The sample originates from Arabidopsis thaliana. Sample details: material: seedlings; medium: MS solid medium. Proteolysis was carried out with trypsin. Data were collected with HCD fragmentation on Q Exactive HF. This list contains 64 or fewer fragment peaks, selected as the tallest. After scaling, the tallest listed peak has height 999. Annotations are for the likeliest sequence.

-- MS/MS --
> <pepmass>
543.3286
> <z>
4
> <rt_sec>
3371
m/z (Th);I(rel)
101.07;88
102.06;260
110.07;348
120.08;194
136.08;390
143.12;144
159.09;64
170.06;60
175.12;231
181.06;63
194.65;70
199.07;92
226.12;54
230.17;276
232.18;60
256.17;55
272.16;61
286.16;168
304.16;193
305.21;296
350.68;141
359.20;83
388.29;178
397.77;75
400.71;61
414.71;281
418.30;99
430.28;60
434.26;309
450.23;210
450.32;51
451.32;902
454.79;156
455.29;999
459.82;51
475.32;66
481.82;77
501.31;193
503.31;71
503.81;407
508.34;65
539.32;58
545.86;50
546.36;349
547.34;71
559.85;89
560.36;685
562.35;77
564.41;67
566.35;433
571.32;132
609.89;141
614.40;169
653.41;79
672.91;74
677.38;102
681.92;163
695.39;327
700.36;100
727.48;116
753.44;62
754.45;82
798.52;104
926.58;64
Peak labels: 451.32 y1 +K[TMTpro], 566.35 y2 +D, 695.39 y3 +E, 397.77 b2 2+ +[TMTpro]-GK[TMTpro], 455.29 b3 2+ +D, 503.81 b4 2+ +P, 560.36 b5 2+ +I, 609.89 b6 2+ +V, 653.41 b7 2+ +S, 681.92 b8 2+ +G, 677.38 y3-H2O, 672.91 b8-H2O 2+, 102.06 imm. E, 305.21 cleaved tag
Possible peptides:
#1 [TMTpro]-GK[TMTpro]DPIVSGIEDK[TMTpro], probability 99%
Mods: a TMTpro tag on the N-terminus, a TMTpro tag on K2 and a TMTpro tag on K12; Molecular formula: C78[13C]21H167N17[15N]6O29; Theoretical neutral mass: 2169.2827 Da; Share of listed intensity explained: 44%; Backbone bonds with an ion: 10 of 11; Observed mass: 2169.285 Da